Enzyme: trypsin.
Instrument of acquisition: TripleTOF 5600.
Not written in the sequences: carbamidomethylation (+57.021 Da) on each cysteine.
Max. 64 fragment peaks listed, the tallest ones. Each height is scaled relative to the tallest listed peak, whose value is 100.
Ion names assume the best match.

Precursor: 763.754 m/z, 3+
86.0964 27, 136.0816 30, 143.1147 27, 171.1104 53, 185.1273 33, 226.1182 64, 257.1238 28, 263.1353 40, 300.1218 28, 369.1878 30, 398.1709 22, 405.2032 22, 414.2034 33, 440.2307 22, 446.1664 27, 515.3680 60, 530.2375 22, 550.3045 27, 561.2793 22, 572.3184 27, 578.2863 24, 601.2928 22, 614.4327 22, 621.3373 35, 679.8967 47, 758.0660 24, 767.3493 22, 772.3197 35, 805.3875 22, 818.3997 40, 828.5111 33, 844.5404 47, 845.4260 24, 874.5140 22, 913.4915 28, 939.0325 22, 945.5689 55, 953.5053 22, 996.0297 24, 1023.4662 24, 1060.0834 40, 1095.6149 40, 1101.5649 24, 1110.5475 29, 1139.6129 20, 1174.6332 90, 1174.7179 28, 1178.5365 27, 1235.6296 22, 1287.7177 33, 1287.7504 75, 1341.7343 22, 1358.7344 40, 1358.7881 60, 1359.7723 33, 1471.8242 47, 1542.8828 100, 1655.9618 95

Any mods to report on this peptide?
The answer is no.

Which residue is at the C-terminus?
Residue: arginine (R).

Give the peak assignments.
515.3680	y4
614.4327	y5 +V
844.5404	y7 +TE
945.5689	y8 +T
1174.6332	y10 +ND
1287.7177	y11 +L
1358.7881	y12 +A
679.8967	y12^2+
1471.8242	y13 +I
1542.8828	y14 +A
1655.9618	y15 +I
1060.0834	y19^2+
171.1104	b2 +VA
414.2034	b4 +EN
818.3997	b8
1341.7343	y12-NH3
913.4915	b9-H2O
758.0660	parent-NH3^3+
185.1273	IA internal
86.0964	Imm-L/I

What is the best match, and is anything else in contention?
VAENGYIAIALNDTTEVVIKR
Confidence: 99%

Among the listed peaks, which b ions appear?
b2, b4 and b8.